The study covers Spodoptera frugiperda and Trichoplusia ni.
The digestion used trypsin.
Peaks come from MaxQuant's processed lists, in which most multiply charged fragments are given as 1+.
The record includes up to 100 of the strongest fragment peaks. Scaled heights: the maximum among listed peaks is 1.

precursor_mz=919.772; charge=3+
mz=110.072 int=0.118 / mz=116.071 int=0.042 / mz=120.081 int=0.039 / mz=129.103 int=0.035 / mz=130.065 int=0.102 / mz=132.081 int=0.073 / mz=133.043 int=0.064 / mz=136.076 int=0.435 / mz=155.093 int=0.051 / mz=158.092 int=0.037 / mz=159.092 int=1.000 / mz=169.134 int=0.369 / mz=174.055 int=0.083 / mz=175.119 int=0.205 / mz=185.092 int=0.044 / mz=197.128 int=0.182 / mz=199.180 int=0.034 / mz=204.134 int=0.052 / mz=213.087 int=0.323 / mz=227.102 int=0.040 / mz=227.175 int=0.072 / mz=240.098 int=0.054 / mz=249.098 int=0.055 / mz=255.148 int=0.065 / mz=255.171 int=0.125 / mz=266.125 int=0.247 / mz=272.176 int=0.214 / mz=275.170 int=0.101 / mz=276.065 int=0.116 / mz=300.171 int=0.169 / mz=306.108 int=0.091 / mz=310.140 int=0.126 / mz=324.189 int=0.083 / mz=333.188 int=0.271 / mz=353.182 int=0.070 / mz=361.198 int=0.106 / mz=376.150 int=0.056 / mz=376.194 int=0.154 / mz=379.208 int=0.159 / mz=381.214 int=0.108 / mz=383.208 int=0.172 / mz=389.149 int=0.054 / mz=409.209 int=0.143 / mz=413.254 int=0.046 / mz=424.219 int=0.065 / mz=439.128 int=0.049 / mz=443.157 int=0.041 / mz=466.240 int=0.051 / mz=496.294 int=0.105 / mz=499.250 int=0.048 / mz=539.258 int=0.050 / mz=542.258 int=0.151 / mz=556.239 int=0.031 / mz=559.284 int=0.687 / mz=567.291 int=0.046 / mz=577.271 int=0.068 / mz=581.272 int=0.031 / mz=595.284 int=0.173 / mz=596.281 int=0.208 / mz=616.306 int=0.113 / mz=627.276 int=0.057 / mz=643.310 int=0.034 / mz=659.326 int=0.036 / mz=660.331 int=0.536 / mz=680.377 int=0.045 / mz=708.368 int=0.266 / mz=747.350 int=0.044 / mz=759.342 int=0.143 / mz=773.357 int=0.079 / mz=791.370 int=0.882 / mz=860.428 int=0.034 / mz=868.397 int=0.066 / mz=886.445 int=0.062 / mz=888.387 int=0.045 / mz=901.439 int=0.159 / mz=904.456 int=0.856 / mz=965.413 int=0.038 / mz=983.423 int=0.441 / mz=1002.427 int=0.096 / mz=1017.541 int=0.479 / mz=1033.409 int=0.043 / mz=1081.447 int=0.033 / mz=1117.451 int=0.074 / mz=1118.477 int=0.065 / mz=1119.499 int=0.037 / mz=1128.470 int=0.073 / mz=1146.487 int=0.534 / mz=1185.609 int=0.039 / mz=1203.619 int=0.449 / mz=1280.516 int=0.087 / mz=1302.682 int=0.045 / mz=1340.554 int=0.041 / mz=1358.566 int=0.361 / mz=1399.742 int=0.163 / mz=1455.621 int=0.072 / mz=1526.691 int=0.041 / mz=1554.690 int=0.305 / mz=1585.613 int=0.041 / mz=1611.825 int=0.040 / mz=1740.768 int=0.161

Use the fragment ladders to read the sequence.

The uncharged mass of the precursor at m/z 919.772 (3+) is 2756.294 Da.

Take water plus a proton (19.018) as the start and read the y series from the C-terminus:
y1 175.119: +156.101 = R
y3 333.188: +158.069 = a gap that fits A + S, or G + T (order open)
y5 559.284: +226.096 = a gap that fits E + P (order open)
y6 660.331: +101.047 = T
y7 791.370: +131.039 = M
y8 904.456: +113.086 = L/I
y9 1017.541: +113.085 = L/I
y10 1203.619: +186.078 = W
y11 1302.682: +99.063 = V
y12 1399.742: +97.060 = P
y14 1611.825: +212.083 = a gap that fits D + P (order open)
From the last y ion to the intact peptide (MH+): 1145.48 = a gap (residues unknown)

b ladder, starting at 1.007 for a proton, read from the N-terminus:
b2 266.125: +265.118 = a gap that fits H + Q (order open)
b3 379.208: +113.083 = L/I
b4 466.240: +87.032 = S
b5 595.284: +129.044 = E
b6 708.368: +113.084 = L/I
b7 868.397: +160.029 = C(+57.02)
b8 983.423: +115.026 = D
b9 1146.487: +163.064 = Y
b11 1358.566: +212.079 = a gap that fits D + P (order open)
b12 1455.621: +97.055 = P
b13 1554.690: +99.069 = V
b14 1740.768: +186.078 = W

So far the sequence reads <gap 265.118>LSELC(+57.02)DY<gap 212.079>PVWLLMT<gap 226.096><gap 158.069>R, with masses in place of the unread parts. L is written for L/I.

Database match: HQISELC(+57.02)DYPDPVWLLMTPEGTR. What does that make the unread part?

HQ weighs 265.117, for the gap of 265.118.
PD weighs 212.080, for the gap of 212.079.
PE weighs 226.095, for the gap of 226.096.
GT weighs 158.069, for the gap of 158.069.
Whole peptide: calculated 2756.294 Da, measured 2756.294.

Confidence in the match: 0.99
Explained peaks:
  175.119 y1
  333.188 y3
  559.284 y5
  660.331 y6
  791.370 y7
  904.456 y8
  1017.541 y9
  1203.619 y10
  1302.682 y11
  1399.742 y12
  1611.825 y14
  266.125 b2
  379.208 b3
  466.240 b4
  595.284 b5
  708.368 b6
  868.397 b7
  983.423 b8
  1146.487 b9
  1358.566 b11
  1455.621 b12
  1554.690 b13
  1740.768 b14
  158.092 y1-NH3
  542.258 y5-NH3
  643.310 y6-NH3
  773.357 y7-H2O
  886.445 y8-H2O
  1185.609 y10-H2O
  249.098 b2-NH3
  361.198 b3-H2O
  577.271 b5-H2O
  965.413 b8-H2O
  1128.470 b9-H2O
  1340.554 b11-H2O
  567.291 a5
  680.377 a6
  1526.691 a13
  169.134 internal PV-CO
  185.092 internal PD-CO
  197.128 internal PV
  199.180 internal LL-CO
  213.087 internal PD
  227.102 internal PE
  227.175 internal LL
  272.176 internal WL-CO
  276.065 internal C(+57.02)D
  300.171 internal WL
  310.140 internal PDP
  376.150 internal DYP
  383.208 internal PVW
  389.149 internal LC(+57.02)D
  409.209 internal PDPV
  413.254 internal WLL
  439.128 internal C(+57.02)DY
  496.294 internal PVWL
  110.072 imm H
  133.043 imm C(cam)
  136.076 imm Y
  159.092 imm W